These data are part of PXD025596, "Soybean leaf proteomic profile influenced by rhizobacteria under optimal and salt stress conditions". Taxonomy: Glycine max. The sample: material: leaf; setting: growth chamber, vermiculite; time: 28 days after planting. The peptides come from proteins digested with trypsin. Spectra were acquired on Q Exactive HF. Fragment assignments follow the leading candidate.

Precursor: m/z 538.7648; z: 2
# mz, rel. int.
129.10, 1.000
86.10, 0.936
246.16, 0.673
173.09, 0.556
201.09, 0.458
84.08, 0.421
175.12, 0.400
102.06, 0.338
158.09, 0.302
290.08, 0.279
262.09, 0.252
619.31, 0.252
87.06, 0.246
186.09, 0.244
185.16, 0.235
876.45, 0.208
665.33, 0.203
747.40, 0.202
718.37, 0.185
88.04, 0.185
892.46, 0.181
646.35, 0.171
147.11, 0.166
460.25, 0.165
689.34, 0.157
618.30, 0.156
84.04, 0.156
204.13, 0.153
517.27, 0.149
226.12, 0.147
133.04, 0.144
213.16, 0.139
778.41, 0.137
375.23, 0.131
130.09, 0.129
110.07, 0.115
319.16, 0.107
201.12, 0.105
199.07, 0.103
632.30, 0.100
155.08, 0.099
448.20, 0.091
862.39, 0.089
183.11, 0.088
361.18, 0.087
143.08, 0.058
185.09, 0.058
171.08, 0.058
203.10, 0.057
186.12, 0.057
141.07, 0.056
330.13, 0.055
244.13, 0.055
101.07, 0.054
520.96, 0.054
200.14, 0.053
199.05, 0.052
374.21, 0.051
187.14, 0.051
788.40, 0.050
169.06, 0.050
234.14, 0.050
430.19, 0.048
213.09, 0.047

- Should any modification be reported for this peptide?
  None.

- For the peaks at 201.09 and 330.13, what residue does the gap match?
  The gap is 129.04, which matches glutamate (E), residue mass 129.04.

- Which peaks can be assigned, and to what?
  y2 246.16, a2 173.09, b2 201.09, y1 175.12, Imm-E 102.06, y1-NH3 158.09, y8 876.45, y7 747.40, Imm-D 88.04, y6 646.35, y4 460.25, Imm-E-H2O 84.04, y3 361.18, b3 330.13

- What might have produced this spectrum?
  AEETSVVDAR
Conf.: 99%

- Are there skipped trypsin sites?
  Missed cleavages: none.

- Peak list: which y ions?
  y1, y2, y3, y4, y6, y7 and y8.

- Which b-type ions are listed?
  b2 and b3.